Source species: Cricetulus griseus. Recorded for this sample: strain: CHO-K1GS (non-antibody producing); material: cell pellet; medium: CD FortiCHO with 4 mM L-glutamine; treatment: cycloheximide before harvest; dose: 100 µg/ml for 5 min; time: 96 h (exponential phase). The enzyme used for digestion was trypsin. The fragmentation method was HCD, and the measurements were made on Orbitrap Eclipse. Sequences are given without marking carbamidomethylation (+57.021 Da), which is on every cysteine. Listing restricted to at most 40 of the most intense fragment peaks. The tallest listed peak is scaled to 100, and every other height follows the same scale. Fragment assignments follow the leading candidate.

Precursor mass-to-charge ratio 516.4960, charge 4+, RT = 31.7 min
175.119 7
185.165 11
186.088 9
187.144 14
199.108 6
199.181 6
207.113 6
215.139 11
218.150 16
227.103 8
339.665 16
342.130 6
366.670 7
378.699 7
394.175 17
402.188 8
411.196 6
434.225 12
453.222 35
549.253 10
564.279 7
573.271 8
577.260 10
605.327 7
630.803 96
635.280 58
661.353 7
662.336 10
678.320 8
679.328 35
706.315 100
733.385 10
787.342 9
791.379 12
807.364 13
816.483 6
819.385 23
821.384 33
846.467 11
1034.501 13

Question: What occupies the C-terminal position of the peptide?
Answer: K, lysine.

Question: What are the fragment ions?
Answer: 218.150 is y2, 434.225 is y4, 549.253 is y5, 662.336 is y6, 791.379 is y7, 1034.501 is y9, 630.803 is y11 2+, 679.328 is y12 2+, 453.222 is y12 3+, 635.280 is b5, 706.315 is b6, 402.188 is b7 2+, 573.271 is y10-H2O 2+, 207.113 is a2, 678.320 is a6, 199.108 is PE-CO internal, 227.103 is PE internal, 342.130 is PED internal

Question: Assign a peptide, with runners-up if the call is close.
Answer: SFREDAPPEDKELDSEAK
Assignment confidence: 99%

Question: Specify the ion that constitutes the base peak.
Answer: m/z 706.315 is labelled b6, which refers to the first 6 residues (SFREDA), charge 1+.

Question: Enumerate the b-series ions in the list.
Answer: b5, b6 and b7.

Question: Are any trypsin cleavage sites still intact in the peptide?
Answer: 2, on the C-terminal side of R3 and K11.

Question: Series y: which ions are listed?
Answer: y2, y4, y5, y6, y7, y9, y11 and y12.